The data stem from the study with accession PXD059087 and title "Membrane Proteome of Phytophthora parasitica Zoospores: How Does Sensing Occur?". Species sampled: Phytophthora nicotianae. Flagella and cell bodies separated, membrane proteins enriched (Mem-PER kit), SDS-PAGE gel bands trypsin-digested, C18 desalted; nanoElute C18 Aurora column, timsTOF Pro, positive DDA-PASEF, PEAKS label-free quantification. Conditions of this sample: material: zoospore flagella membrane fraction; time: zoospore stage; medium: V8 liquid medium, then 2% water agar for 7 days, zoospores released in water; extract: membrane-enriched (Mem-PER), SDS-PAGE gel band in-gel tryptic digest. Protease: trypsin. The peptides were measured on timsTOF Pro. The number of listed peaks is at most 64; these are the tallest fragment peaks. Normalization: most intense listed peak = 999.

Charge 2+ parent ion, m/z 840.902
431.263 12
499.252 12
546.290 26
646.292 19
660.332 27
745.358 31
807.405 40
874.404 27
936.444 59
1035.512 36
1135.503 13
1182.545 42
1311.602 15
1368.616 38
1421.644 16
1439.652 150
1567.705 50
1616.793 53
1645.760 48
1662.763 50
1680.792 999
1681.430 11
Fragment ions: [(1680.792, "p"), (1439.652, "y13"), (936.444, "y8"), (1567.705, "y14"), (1182.545, "y10"), (807.405, "y7"), (1368.616, "y12"), (1035.512, "y9"), (745.358, "b7"), (874.404, "b8"), (660.332, "y6"), (546.290, "y5"), (646.292, "b6"), (1421.644, "y13-H2O"), (1311.602, "y11"), (1135.503, "b10"), (431.263, "y4"), (499.252, "b5")]
Assignment: IQAGEM[Oxidation]VEFNN[Deamidated]GNIK (very high)
Molecular formula: C71H113N19O26S
Monoisotopic mass: 1679.7825 Da
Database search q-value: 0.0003
Organism: Phytophthora nicotianae
Neutral mass: 1679.789 Da